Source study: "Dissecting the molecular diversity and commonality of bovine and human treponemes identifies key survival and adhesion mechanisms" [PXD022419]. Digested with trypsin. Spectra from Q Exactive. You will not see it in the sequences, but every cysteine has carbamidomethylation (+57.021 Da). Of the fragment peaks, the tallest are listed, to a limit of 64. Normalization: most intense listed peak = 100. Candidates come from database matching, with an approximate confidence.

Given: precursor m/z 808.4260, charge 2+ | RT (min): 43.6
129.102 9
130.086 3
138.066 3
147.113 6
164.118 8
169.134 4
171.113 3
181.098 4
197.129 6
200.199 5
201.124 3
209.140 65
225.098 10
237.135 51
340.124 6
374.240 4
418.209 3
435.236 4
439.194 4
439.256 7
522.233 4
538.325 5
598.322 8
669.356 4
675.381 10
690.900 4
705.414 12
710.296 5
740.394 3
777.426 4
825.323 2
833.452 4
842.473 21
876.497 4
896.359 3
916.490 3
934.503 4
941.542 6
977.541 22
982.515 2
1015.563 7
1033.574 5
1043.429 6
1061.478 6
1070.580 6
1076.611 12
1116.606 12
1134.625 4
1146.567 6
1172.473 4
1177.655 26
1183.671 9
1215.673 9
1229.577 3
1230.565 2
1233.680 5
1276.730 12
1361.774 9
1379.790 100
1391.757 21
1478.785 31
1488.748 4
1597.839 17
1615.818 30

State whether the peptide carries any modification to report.
Nope.

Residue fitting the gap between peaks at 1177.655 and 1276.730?
Spacing 99.075 -> valine (V), residue mass 99.068.

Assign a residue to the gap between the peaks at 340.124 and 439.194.
The observed gap, 99.070, agrees with the residue mass of valine (V), 99.068.

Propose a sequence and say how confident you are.
#1 HSDVTVTVQLTPYR 0.99

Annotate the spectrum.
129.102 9 none
130.086 3 none
138.066 3 none
147.113 6 none
164.118 8 none
169.134 4 none
171.113 3 none
181.098 4 none
197.129 6 none
200.199 5 none
201.124 3 none
209.140 65 none
225.098 10 b2
237.135 51 none
340.124 6 b3
374.240 4 none
418.209 3 y3-NH3
435.236 4 y3
439.194 4 b4
439.256 7 none
522.233 4 b5-H2O
538.325 5 none
598.322 8 none
669.356 4 none
675.381 10 none
690.900 4 none
705.414 12 none
710.296 5 none
740.394 3 none
777.426 4 y6
825.323 2 none
833.452 4 none
842.473 21 none
876.497 4 y7
896.359 3 none
916.490 3 none
934.503 4 none
941.542 6 none
977.541 22 y8
982.515 2 none
1015.563 7 none
1033.574 5 none
1043.429 6 none
1061.478 6 none
1070.580 6 none
1076.611 12 y9
1116.606 12 none
1134.625 4 none
1146.567 6 none
1172.473 4 none
1177.655 26 y10
1183.671 9 none
1215.673 9 none
1229.577 3 none
1230.565 2 none
1233.680 5 none
1276.730 12 y11
1361.774 9 none
1379.790 100 none
1391.757 21 y12
1478.785 31 y13
1488.748 4 none
1597.839 17 none
1615.818 30 none
Probable co-eluting peptide: LGSSVEFADSCMGQK/2 at m/z 808.36, with y1 147.113, b2 171.113, y6 710.296, y7 825.323, y8 896.359, y9 1043.429, y10 1172.473